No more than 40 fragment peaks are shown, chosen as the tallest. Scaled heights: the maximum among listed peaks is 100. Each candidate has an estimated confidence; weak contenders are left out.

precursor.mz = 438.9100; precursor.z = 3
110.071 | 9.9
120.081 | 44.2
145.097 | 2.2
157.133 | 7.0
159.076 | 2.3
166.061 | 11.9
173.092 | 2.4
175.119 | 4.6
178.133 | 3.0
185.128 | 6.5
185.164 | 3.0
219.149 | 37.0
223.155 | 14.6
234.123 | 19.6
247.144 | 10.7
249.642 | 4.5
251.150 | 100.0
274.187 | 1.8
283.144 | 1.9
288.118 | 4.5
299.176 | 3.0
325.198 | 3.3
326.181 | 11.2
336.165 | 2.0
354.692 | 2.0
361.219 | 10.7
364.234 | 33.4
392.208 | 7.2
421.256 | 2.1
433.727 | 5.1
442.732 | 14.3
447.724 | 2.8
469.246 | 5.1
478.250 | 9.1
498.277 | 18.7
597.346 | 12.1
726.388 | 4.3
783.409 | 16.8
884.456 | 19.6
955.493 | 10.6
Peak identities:
175.12	y1
274.19	y2
361.22	y3
498.28	y4
249.64	y4(2+)
597.35	y5
299.18	y5(2+)
726.39	y6
783.41	y7
392.21	y7(2+)
884.46	y8
442.73	y8(2+)
955.49	y9
478.25	y9(2+)
247.14	b2
354.69	y6-H2O(2+)
433.73	y8-H2O(2+)
469.25	y9-H2O(2+)
219.15	a2
145.10	internal AT-CO
157.13	internal IA-CO
159.08	internal TG
173.09	internal AT
185.13	internal IA
288.12	internal TGE
110.07	H immonium
120.08	F immonium
Proposed sequence: FVIATGEVHSVR [0.99]
Mods: none
Elemental formula: C59H95N17O17
Share of listed intensity explained: 57%
Protein: GDP-mannose 4,6 dehydratase (GMDS, O60547)
Location: 271-282
Organism: Homo sapiens
Precursor neutral mass: 1313.708 Da
Stretches of unproven order: F1-V2

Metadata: The material is from Homo sapiens. Peptide fragmentation: HCD.